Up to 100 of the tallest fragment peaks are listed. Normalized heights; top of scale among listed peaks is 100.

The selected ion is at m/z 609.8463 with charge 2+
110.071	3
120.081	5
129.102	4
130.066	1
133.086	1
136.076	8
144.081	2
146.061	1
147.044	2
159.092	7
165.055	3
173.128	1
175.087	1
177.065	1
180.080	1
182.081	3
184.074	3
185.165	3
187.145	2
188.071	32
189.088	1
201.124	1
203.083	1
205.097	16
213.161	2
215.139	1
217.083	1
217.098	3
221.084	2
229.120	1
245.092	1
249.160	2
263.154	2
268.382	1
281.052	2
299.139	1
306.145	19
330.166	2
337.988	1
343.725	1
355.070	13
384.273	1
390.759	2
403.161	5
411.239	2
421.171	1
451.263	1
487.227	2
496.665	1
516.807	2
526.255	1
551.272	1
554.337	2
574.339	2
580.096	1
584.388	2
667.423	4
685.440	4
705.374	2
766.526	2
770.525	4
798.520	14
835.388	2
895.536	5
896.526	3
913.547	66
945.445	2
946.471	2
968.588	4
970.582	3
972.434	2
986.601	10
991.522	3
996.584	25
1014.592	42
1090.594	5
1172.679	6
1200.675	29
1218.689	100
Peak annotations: 159.092 [immonium W], 173.128 [SL-28 internal], 187.145 [LT-28 internal], 189.088 [DT-28 internal], 201.124 [SL internal], 205.097 [y1], 215.139 [LT internal], 217.083 [DT internal], 229.120 [LD internal], 306.145 [y2], 330.166 [TLD internal], 384.273 [b3], 390.759 [b7-18^2], 403.161 [y3-18], 421.171 [y3], 584.388 [b5], 667.423 [b6-18], 685.440 [b6], 770.525 [a7], 798.520 [b7], 895.536 [b8-18], 896.526 [b8-17], 913.547 [b8], 986.601 [a9], 991.522 [y8], 996.584 [b9-18], 1014.592 [b9], 1090.594 [y9], 1218.689 [precursor]
Peptide candidates:
1. KVRSLTLDTW (99%)
Chemical formula: C55H91N15O16
Bonds covered: 8 of 9
From protein: Arf-GAP with coiled-coil, ANK repeat and PH domain-containing protein 2 (ACAP2, Q15057)
Position in protein: 450-459
Order taken from the database: S4-L5

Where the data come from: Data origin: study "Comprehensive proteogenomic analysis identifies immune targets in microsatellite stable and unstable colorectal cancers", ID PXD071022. Derived from Homo sapiens. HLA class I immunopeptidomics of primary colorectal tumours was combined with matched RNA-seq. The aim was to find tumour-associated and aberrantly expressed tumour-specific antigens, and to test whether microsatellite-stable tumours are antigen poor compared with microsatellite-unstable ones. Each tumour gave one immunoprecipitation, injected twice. Sample details: material: primary tumor tissue (colon); clinical group: colorectal adenocarcinoma; extract: HLA class I peptides (W6/32 immunoprecipitation). No enzymatic digestion preceded the measurement of these peptides. The experiment used Orbitrap Ascend as its mass spectrometer.